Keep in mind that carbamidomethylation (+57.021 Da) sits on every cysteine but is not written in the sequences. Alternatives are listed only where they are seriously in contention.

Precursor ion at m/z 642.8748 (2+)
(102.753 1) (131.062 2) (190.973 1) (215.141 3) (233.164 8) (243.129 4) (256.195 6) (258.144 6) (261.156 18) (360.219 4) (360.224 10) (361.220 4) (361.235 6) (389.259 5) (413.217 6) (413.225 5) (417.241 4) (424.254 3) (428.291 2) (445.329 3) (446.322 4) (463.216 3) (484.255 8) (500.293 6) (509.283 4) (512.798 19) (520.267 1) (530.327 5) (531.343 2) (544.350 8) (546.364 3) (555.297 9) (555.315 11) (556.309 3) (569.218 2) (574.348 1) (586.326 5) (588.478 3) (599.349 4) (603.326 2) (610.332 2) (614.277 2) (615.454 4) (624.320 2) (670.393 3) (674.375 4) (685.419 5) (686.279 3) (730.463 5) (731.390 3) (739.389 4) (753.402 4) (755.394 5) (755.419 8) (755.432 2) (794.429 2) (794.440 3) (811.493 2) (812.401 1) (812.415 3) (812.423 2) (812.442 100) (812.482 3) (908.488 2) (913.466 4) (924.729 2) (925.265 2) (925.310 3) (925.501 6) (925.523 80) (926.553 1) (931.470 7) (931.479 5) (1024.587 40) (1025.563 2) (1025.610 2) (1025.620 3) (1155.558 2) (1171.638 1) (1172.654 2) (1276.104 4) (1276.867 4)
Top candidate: IFVIGLSAAHTR 99%
Chemical formula: C59H97N17O15; Error: +0.0 ppm; Intensity explained: 60%; Order not shown by the fragments: L6-S7, H10-R12
What each peak is: a(2) 233.164 | GLS internal 258.144 | b(2) 261.156 | b(3) 360.224 | y(3) 413.225 | y(4) 484.255 | y(10)^2 512.798 | b(5) 530.327 | y(5) 555.297 | y(11)^2 586.326 | y(6)-H2O 624.320 | b(7) 730.463 | y(7) 755.419 | y(8)-H2O 794.429 | y(8) 812.442 | y(9)-NH3 908.488 | y(9) 925.523 | y(10) 1024.587 | y(11) 1171.638

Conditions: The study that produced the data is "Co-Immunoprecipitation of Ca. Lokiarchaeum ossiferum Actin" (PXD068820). Derived from Candidatus Lokiarchaeum ossiferum. The sample: material: formaldehyde-crosslinked cell lysate; treatment: IgG beads (control); extract: immunoprecipitation, on-bead digest. Protease for the digest: trypsin. Recorded on timsTOF HT.